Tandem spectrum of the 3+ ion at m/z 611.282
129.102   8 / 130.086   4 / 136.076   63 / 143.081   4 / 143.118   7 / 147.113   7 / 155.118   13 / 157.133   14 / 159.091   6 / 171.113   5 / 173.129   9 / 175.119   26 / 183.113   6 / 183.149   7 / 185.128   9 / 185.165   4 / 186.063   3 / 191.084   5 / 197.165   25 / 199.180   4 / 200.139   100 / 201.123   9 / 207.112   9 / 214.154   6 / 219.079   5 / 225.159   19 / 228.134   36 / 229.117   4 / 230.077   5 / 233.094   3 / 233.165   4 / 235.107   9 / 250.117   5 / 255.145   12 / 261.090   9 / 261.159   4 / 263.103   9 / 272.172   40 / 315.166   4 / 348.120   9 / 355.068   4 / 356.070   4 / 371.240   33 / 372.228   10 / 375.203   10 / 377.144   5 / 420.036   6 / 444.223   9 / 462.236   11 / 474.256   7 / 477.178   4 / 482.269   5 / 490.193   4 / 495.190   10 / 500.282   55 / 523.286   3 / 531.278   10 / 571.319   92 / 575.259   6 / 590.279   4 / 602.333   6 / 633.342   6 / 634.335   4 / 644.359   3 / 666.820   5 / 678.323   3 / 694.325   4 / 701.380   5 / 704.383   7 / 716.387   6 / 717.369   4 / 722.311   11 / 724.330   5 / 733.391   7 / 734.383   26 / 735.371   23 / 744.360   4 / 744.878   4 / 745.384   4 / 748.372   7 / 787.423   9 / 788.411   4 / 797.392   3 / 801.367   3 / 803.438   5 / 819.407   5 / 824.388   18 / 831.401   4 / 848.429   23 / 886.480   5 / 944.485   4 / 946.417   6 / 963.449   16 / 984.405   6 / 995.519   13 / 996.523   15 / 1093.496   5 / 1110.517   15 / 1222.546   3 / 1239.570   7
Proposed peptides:
  [Carbamidomethyl]-GIFSMEFDNYAEVPR - 0.70
Annotated peaks: 175.119 = y1 | 272.172 = y2 | 371.240 = y3 | 500.282 = y4 | 571.319 = y5 | 734.383 = y6 | 848.429 = y7 | 963.449 = y8 | 1110.517 = y9 | 1239.570 = y10 | 228.134 = b2 | 375.203 = b3 | 462.236 = b4 | 722.311 = b6 | 984.405 = b8 | 255.145 = y2-NH3 | 482.269 = y4-H2O | 717.369 = y6-NH3 | 831.401 = y7-NH3 | 946.417 = y8-NH3 | 1093.496 = y9-NH3 | 1222.546 = y10-NH3 | 444.223 = b4-H2O | 575.259 = b5-H2O | 200.139 = a2 | 694.325 = a6 | 191.084 = int(SM-CO) | 201.123 = int(EV-CO) | 207.112 = int(FS-CO) | 219.079 = int(SM) | 229.117 = int(EV) | 230.077 = int(DN) | 233.094 = int(ME-CO) | 233.165 = int(IF-CO) | 235.107 = int(FS) | 261.090 = int(ME) | 261.159 = int(IF) | 263.103 = int(FD) | 348.120 = int(SME) | 377.144 = int(FDN) | 495.190 = int(FSME) | 136.076 = imm Y

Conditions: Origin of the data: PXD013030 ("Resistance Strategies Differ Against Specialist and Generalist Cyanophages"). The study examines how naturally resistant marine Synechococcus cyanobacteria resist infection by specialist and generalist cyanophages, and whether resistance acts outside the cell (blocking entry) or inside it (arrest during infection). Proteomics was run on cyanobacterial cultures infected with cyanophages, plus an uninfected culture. The peptides result from digestion with trypsin. The instrument in this experiment was Q Exactive; ions were fragmented by HCD.